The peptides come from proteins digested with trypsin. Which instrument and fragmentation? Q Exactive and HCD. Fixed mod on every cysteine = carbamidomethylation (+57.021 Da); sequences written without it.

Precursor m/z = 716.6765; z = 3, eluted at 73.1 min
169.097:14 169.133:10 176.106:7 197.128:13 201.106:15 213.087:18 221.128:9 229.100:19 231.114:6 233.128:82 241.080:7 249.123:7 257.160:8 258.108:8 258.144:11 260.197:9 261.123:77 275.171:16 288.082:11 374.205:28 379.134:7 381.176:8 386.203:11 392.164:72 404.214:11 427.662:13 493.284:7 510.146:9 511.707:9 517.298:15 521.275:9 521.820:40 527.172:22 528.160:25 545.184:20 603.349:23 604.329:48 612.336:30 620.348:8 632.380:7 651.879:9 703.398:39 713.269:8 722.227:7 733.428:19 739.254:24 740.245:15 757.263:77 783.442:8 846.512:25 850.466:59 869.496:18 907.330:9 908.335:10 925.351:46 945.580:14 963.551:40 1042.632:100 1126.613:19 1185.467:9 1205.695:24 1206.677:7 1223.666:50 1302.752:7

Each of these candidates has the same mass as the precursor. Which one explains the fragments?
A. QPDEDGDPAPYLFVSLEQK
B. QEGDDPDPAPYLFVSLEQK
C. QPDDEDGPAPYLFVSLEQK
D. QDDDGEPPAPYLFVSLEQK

The answer is B. How many b and y ions match? 13 for A, 15 for B, 13 for C and 13 for D.

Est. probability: 0.99
Fragment matches: 275.171: y2, 404.214: y3, 517.298: y4, 604.329: y5, 703.398: y6, 850.466: y7, 963.551: y8, 1126.613: y9, 1223.666: y10, 612.336: y10 2+, 258.108: b2, 545.184: b5, 757.263: b7, 925.351: b9, 1185.467: b11, 257.160: y2-H2O, 258.144: y2-NH3, 386.203: y3-H2O, 241.080: b2-NH3, 527.172: b5-H2O, 528.160: b5-NH3, 739.254: b7-H2O, 908.335: b9-NH3, 169.097: int. PA, 213.087: int. DP, 233.128: int. PY-CO, 261.123: int. PY, 288.082: int. GDD, 374.205: int. PYL, 381.176: int. PDPA, 521.275: int. PYLF, 620.348: int. PYLFV